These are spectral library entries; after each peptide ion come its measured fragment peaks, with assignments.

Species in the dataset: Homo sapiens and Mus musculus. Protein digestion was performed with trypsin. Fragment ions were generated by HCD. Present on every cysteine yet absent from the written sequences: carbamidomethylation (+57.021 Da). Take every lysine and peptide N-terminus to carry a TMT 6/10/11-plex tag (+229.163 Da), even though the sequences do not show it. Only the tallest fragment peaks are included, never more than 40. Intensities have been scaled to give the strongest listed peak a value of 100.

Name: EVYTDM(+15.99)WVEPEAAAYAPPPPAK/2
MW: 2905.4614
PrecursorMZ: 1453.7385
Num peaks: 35
113.587 3
167.857 3
178.290 8
178.307 8
192.501 4
195.112 8 internal-PP
227.101 4 internal-EP
230.169 23 tag ion
298.140 6 internal-PEA
359.212 23 b1+
376.276 18 y1+
430.284 6 a2+
440.215 5 internal-PEAAA
458.279 19 b2+
544.364 30 y3+
593.348 5 a3+
621.346 11 b3+
641.417 100 y4+
722.386 8 b4+
738.469 77 y5+
835.520 79 y6+
837.418 39 b5+
906.558 5 y7+
920.454 21 b6-CH4SO+
984.457 9 b6+
1078.532 9
1106.528 15 b7-CH4SO+
1142.532 7
1205.595 11 b8-CH4SO+
1270.599 5
1334.640 15 b9-CH4SO+
1398.626 11 b9+
1399.008 5
1399.632 14 b9+ iso1
1624.701 5
How sure: very strong

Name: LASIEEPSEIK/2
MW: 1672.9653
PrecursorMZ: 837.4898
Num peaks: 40
175.118 8
176.159 7
188.160 6
230.170 100 tag ion
288.203 23
301.245 9
315.260 15 a1+
329.239 11
343.255 28 b1+
376.277 47 y1+
414.293 19 b2+
430.286 6
458.283 23
489.362 20 y2+
501.326 22 b3+
586.417 6 a4+
614.411 9 b4+
618.406 8 y3+
705.440 8 y4+
743.456 20 b5+
802.492 27 y5+
813.413 6
817.442 14
828.988 15 p-NH3++
830.431 6
872.498 17 b6+
873.500 19
931.534 6 y6+
932.527 8
1061.586 8
1185.637 5 b9+
1186.631 11
1217.710 12
1261.707 8
1299.724 6
1332.744 10
1445.810 8
1516.816 19
1517.844 24
1519.851 14
How sure: very strong

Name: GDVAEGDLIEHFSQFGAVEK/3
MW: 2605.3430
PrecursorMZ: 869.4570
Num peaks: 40
110.071 57 immonium H
221.103 9
230.170 37 tag ion
249.098 10 internal-EH-H2O
257.139 12 internal-HF-CO
267.109 18 internal-EH
285.134 15 internal-HF
376.275 43 y1+
402.218 28 b2+
414.177 8 internal-EHF
493.753 8
501.287 17 b3+
505.318 41 y2+
572.323 26 b4+
604.386 24 y3+
675.423 16 y4+
683.345 31 b11++
683.846 32 b11++ iso1
689.868 9 y10++
701.366 18 b5+
732.444 54 y5+
742.883 8
743.383 9
756.880 10 b12++
757.380 12 b12++ iso1
791.390 7 b13-H2O++
791.891 11 b13-H2O++ iso1
800.397 12 b13++
800.897 13 b13++ iso1
809.411 8
864.925 10
873.414 100 b7+
879.512 37 y6+
986.497 58 b8+
990.545 9 y7-NH3+
1007.569 12 y7+
1094.601 38 y8+
1099.579 28 b9+
1228.623 54 b10+
1241.669 18 y9+
How sure: very strong

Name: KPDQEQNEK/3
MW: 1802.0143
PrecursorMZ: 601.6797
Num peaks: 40
175.156 6
188.159 8
230.170 100 tag ion
247.195 7
248.181 7
280.220 31
294.217 17 b1++
364.264 9
376.275 39 y1+
400.257 85 b3++
429.303 9
430.301 12
432.311 8
433.308 9
464.286 9 b4++
505.317 15 y2+
514.809 19
528.807 15 b5++
559.433 10 a1+
587.428 30 b1+
592.838 13 b6++
593.369 45
596.004 6 p-NH3+++
615.402 11
619.360 20 y3+
642.380 8
649.856 9 b7++
747.424 11 y4+
799.506 11 b3+
814.941 11
817.497 7
822.951 13
823.452 26
876.456 7 y5+
987.485 9 y6-NH3+
1004.520 13 y6+
1028.605 10
1044.648 12
1045.633 19
1216.599 20 y8+
How sure: very strong